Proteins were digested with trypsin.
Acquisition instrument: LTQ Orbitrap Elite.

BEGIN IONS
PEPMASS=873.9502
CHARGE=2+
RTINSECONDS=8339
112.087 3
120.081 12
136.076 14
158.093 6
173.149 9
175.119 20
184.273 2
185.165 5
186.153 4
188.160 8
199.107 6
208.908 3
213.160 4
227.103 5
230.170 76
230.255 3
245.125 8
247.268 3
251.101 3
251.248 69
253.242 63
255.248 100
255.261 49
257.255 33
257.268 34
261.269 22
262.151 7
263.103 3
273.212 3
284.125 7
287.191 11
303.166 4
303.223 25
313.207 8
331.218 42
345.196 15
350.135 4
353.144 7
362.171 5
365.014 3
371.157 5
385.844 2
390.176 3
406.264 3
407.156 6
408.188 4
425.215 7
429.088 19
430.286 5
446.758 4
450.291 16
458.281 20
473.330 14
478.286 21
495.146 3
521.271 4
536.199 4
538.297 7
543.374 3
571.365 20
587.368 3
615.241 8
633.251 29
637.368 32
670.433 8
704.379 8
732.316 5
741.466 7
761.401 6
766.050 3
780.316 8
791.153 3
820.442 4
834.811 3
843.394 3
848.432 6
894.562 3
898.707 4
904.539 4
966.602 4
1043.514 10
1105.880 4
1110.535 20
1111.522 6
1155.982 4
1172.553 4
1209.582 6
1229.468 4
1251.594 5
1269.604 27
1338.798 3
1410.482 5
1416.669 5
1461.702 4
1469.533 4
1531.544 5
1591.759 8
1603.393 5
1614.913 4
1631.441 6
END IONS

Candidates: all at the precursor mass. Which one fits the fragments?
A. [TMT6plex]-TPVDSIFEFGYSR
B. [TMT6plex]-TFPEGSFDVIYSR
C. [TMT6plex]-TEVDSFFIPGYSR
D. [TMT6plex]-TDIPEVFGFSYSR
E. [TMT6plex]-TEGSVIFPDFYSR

B, peptide [TMT6plex]-TFPEGSFDVIYSR. b and y ions with a match: 5 for A, 16 for B, 6 for C, 5 for D and 5 for E.

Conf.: 99%
Annotated peaks:
  175.12 y1
  262.15 y2
  425.22 y3
  538.30 y4
  637.37 y5
  1043.51 y9
  1172.55 y10
  1269.60 y11
  1416.67 y12
  331.22 b1
  478.29 b2
  704.38 b4
  761.40 b5
  848.43 b6
  1110.54 b8
  1209.58 b9
  158.09 y1-17
  245.13 y2-17
  408.19 y3-17
  521.27 y4-17
  1251.59 y11-18
  303.22 a1
  450.29 a2
  820.44 a6
  284.13 internal PEG
  350.14 internal SFD
  362.17 internal FDV
  371.16 internal PEGS
  407.16 internal GSFD
  633.25 internal PEGSFD
  112.09 R-17 immonium
  120.08 F immonium
  136.08 Y immonium
  230.17 tag ion
Probably mixed in: [TMT6plex]-DLLVAYYDVDYDK[TMT6plex]NPK[TMT6plex], charge 3, m/z 873.48; its peaks: b2 458.28, y2 473.33, b3 571.37, y3 587.37, b4 670.43, b5 741.47